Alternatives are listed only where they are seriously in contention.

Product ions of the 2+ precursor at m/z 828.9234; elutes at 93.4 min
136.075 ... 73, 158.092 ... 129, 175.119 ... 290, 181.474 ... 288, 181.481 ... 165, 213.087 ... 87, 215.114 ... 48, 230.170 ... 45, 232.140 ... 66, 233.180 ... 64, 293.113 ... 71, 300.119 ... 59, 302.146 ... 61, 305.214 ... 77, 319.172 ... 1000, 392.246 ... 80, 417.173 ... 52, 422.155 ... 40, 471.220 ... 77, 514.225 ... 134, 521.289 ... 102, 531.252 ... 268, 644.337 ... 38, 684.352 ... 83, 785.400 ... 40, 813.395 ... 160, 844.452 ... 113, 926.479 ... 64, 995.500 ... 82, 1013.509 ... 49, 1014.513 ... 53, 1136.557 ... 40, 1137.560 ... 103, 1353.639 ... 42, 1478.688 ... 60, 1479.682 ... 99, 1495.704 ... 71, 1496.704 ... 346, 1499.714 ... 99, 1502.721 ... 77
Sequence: [+304.2071]-SEYELSIPDSGR, probability 99%
Modifications: a TMTpro tag on the N-terminus
Elemental formula: C65[13C]7H114N16[15N]2O26
Theoretical neutral mass: 1655.8327 Da
Mass error: -0.3 ppm
Intensity explained: 69%
Source protein: Serine/threonine-protein kinase N2 (Pkn2, Q8BWW9)
Taxon: Mus musculus
Stretches of unproven order: P8-D9
Ion assignments: 175.119 = y1 | 232.140 = y2 | 319.172 = y3 | 531.252 = y5 | 644.337 = y6 | 844.452 = y8 | 1136.557 = y10 | 392.246 = b1 | 521.289 = b2 | 684.352 = b3 | 813.395 = b4 | 926.479 = b5 | 1013.509 = b6 | 158.092 = y1-NH3 | 215.114 = y2-NH3 | 302.146 = y3-NH3 | 417.173 = y4-NH3 | 514.225 = y5-NH3 | 995.500 = b6-H2O | 785.400 = a4 | 213.087 = PD internal | 293.113 = EY internal | 300.119 = PDS internal | 422.155 = EYE internal | 136.075 = immonium Y | 305.214 = whole tag | 1014.513 = b6 M+1

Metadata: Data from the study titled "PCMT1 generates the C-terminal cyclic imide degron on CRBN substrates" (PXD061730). Species listed for the study: Homo sapiens and Mus musculus. Recorded for this sample: run type: fraction series; material: hippocampus; tmt channels: wild type and Crbn knockout mice (4 each); fraction: 14. The peptides come from proteins digested with trypsin. Spectra were recorded on Orbitrap Eclipse using HCD fragmentation.